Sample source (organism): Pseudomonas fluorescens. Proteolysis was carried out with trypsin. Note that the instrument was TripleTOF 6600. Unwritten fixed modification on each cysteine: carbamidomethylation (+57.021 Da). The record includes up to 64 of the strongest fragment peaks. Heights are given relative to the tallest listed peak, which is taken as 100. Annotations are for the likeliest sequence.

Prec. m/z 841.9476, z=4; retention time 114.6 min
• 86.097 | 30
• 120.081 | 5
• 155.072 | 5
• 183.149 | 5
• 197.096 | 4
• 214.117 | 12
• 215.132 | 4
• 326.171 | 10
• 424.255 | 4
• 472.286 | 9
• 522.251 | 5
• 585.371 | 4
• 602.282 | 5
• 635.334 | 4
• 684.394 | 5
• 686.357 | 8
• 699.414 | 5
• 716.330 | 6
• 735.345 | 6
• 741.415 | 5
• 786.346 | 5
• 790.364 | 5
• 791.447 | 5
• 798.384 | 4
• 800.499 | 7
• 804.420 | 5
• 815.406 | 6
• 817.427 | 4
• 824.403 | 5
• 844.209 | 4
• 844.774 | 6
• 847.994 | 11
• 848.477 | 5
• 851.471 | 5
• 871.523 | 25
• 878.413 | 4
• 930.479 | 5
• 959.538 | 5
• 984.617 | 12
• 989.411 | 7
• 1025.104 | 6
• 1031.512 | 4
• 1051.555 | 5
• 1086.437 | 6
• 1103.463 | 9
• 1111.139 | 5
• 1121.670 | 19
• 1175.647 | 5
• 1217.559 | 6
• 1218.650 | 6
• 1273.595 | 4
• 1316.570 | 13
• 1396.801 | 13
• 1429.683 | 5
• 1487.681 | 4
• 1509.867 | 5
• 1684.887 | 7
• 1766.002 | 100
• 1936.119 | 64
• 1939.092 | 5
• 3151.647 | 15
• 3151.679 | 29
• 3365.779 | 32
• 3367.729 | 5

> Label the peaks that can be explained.
imm L/I 86.10
imm F 120.08
b2-NH3 197.10
b2 214.12
internal PID 326.17
b4 424.26
y4 472.29
b5-NH3 522.25
y5 585.37
internal PIDFE 602.28
b6 686.36
y7 800.50
b7 815.41
y15++ 847.99
y8 871.52
y18-H2O++ 959.54
y9 984.62
y19++ 1025.10
y10 1121.67
y23++ 1218.65
b12 1316.57
y12 1396.80
b13 1429.68
y13 1509.87
y16 1766.00
y18 1936.12
y29 3151.65

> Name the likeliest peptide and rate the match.
VNPIDFENSEGNLGIANALFQHLASKLPISR
How sure: 0.99

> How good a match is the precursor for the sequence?
The calculated value is m/z 841.9467, and the resulting error is +1.1 ppm.

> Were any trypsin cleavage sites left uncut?
The peptide has 1, after K26.

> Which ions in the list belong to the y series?
y4, y5, y7, y8, y9, y10, y12, y13, y15, y16, y18, y19, y23 and y29.

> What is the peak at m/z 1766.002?
The peak at m/z 1766.002 comes from y16, that is, the last 16 residues (ANALFQHLASKLPISR), charge 1+.